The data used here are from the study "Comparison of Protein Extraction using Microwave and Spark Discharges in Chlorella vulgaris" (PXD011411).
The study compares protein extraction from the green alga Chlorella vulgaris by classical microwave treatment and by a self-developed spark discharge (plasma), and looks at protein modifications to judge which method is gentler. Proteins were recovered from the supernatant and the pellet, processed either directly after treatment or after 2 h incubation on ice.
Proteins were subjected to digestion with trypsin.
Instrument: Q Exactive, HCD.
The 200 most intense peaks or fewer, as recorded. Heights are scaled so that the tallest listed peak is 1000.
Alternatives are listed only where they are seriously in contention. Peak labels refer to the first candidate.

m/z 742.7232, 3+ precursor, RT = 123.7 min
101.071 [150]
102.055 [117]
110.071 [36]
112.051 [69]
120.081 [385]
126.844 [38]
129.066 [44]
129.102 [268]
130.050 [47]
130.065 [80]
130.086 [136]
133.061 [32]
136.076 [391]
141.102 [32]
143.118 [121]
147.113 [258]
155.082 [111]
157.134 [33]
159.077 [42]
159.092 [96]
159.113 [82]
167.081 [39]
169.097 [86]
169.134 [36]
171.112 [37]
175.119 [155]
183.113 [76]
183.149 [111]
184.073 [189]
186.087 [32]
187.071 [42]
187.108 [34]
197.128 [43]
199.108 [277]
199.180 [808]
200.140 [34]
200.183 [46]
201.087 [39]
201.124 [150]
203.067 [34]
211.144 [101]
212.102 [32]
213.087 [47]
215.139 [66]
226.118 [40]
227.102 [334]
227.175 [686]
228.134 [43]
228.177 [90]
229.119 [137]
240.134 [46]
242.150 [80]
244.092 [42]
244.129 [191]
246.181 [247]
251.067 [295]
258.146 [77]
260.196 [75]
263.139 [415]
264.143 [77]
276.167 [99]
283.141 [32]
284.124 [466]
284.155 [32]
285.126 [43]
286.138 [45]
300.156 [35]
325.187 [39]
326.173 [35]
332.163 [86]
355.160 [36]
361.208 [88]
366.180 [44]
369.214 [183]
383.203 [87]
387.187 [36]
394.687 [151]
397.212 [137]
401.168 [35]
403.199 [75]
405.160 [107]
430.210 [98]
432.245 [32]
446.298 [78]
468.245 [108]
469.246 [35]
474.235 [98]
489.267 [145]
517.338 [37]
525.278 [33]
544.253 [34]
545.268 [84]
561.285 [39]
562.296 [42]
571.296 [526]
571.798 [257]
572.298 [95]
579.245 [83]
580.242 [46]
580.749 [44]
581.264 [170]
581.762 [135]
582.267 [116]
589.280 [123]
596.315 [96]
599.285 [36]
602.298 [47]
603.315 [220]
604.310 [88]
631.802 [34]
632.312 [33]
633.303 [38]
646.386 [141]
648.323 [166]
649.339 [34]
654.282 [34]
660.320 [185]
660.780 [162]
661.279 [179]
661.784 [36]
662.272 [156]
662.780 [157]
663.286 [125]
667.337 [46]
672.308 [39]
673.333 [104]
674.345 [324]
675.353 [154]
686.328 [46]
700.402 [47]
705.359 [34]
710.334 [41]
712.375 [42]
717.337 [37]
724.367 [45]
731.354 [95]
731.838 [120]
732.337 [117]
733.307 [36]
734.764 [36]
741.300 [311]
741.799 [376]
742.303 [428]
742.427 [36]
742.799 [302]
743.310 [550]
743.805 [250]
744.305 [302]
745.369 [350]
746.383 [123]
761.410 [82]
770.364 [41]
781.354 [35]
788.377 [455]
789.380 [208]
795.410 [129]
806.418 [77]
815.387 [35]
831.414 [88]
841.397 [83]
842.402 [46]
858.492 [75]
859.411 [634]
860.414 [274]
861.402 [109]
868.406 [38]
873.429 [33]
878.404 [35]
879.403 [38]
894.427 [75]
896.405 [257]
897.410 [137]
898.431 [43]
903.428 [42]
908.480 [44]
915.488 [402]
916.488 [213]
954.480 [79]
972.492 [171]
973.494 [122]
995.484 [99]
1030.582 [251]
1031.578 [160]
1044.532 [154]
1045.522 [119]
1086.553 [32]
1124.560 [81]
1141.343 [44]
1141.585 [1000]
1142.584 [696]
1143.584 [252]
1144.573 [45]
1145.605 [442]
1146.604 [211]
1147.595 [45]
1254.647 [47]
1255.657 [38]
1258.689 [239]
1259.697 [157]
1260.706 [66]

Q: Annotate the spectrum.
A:
- y1 +K, 147.113
- y2 +V, 246.181
- y3 +D, 361.208
- y4 +A, 432.245
- y5 +G, 489.267
- y6 +N, 603.315
- y7 +A, 674.345
- y10 +GLA, 915.488
- y11 +E, 1044.532
- y12 +P, 1141.585
- y12++, 571.296
- b3 +WAM(ox), 405.160
- b5 +LA, 589.280
- b6 +A, 660.320
- b7 +A, 731.354
- b8 +G, 788.377
- b9 +A, 859.411
- b10 +I, 972.492
- y1-H2O, 129.102
- y1-NH3, 130.086
- y12-NH3, 1124.560
- y12-H2O++, 562.296
- b5-CH4SO, 525.278
- b6-CH4SO, 596.315
- b8-H2O, 770.364
- b9-CH4SO, 795.410
- b9-H2O, 841.397
- b10-H2O, 954.480
- a5, 561.285
- a9, 831.414
- int GAI, 242.150
- int GAD, 244.092
- int PEG, 284.124
- int ADV, 286.138
- int EGL, 300.156
- int AM(ox)L, 332.163
- int AM(ox)LA, 403.199
- int PEGLA, 468.245
- immonium E, 102.055
- immonium W, 159.092
- int PEG iso1, 285.126
- int PEGLA iso1, 469.246
- y12++ iso1, 571.798
- y12++ iso2, 572.298
- y7 iso1, 675.353
- b8 iso1, 789.380
- b9-H2O iso1, 842.402
- b9 iso1, 860.414
- y10 iso1, 916.488
- b10 iso1, 973.494
- y12 iso1, 1142.584
- y12 iso2, 1143.584

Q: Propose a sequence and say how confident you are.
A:
1) WAM(ox)LAAAGAIIPEGLAANGADVK (0.98)

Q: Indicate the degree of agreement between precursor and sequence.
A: Error -1.6 ppm vs. calculated m/z 742.7244.